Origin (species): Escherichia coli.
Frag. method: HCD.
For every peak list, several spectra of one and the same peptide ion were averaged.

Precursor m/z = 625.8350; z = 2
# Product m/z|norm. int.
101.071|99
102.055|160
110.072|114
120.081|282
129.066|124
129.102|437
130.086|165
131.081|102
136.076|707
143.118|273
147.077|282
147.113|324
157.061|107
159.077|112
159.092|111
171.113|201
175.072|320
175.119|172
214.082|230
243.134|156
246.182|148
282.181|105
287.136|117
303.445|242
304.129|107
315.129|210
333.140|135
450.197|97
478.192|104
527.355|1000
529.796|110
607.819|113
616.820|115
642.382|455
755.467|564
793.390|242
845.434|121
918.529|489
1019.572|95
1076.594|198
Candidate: SSGTYLDPALVK - 0.99
Chemical formula: C56H91N13O19
Ion assignments: {"y1-H2O": 129.102, "y1-NH3": 130.086, "int(GT-CO)": 131.081, "immonium Y": 136.076, "a2": 147.077, "y1": 147.113, "b2-H2O": 157.061, "int(GT)": 159.077, "b2": 175.072, "b3-H2O": 214.082, "y2": 246.182, "int(PAL)": 282.181, "b4-H2O": 315.129, "b4": 333.140, "b5-H2O": 478.192, "y5": 527.355, "y10-H2O^2+": 529.796, "y6": 642.382, "y7": 755.467, "y8": 918.529, "y9": 1019.572, "y10": 1076.594}